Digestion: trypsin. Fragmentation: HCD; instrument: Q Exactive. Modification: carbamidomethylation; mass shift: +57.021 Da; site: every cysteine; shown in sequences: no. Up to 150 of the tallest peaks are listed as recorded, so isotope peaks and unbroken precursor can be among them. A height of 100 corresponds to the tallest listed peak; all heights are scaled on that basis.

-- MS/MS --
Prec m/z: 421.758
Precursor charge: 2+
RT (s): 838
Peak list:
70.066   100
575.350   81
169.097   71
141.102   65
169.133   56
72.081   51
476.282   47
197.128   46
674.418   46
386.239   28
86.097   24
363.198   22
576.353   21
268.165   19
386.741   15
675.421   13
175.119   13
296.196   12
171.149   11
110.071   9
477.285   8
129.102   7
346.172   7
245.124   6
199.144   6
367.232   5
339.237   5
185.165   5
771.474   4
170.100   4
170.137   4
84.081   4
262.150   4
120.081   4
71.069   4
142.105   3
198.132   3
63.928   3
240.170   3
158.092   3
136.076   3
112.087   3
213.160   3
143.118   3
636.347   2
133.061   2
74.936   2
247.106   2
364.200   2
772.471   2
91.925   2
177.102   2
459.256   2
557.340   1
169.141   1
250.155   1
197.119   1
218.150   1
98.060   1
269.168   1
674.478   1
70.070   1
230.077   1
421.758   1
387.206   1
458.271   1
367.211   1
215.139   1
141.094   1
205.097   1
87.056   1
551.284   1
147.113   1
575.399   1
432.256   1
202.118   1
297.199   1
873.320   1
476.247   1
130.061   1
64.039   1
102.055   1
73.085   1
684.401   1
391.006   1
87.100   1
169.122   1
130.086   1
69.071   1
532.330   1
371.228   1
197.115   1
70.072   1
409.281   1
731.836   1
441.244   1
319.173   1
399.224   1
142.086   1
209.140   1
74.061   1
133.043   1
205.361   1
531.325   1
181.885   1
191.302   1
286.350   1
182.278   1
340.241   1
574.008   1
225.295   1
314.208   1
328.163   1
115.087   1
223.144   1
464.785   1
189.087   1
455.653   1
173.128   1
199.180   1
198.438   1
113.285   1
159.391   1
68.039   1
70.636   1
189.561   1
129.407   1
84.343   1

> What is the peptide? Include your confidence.
1. APVVLTSR (near certain)

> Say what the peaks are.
[(70.066, "Imm-P"), (72.081, "Imm-V"), (73.085, "Imm-V+i"), (74.061, "Imm-T"), (86.097, "Imm-L/I"), (87.100, "Imm-L/I+i"), (112.087, "Imm-R-NH3"), (141.102, "a_2"), (142.105, "a_2+i"), (158.092, "y_1-NH3"), (169.097, "b_2"), (169.133, "int. PV-CO"), (170.137, "int. PV-CO+i"), (171.149, "int. VV-CO"), (175.119, "y_1"), (185.165, "int. VL-CO"), (189.087, "int. TS"), (197.128, "int. PV"), (198.132, "int. PV+i"), (199.144, "int. VV"), (213.160, "int. VL"), (215.139, "int. LT"), (240.170, "a_3"), (245.124, "y_2-NH3"), (250.155, "b_3-H2O"), (262.150, "y_2"), (268.165, "b_3"), (269.168, "b_3+i"), (296.196, "int. PVV"), (297.199, "int. PVV+i"), (314.208, "int. VLT"), (339.237, "a_4"), (340.241, "a_4+i"), (346.172, "y_3-NH3"), (363.198, "y_3"), (364.200, "y_3+i"), (367.232, "b_4"), (386.239, "y_7²⁺"), (386.741, "y_7²⁺+i"), (409.281, "int. PVVL"), (421.758, "precursor²⁺"), (458.271, "y_4-H2O"), (459.256, "y_4-NH3"), (476.282, "y_4"), (477.285, "y_4+i"), (557.340, "y_5-H2O"), (575.350, "y_5"), (576.353, "y_5+i"), (674.418, "y_6"), (675.421, "y_6+i"), (771.474, "y_7"), (772.471, "y_7+i")]

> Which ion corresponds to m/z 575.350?
m/z: 575.350 | Ion: y_5 | Description: the last 5 residues (VLTSR), charge 1+

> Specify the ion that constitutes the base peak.
m/z 70.066 is assigned as Imm-P, that is, the immonium ion of proline.

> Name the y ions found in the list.
y1, y2, y3, y4, y5, y6 and y7.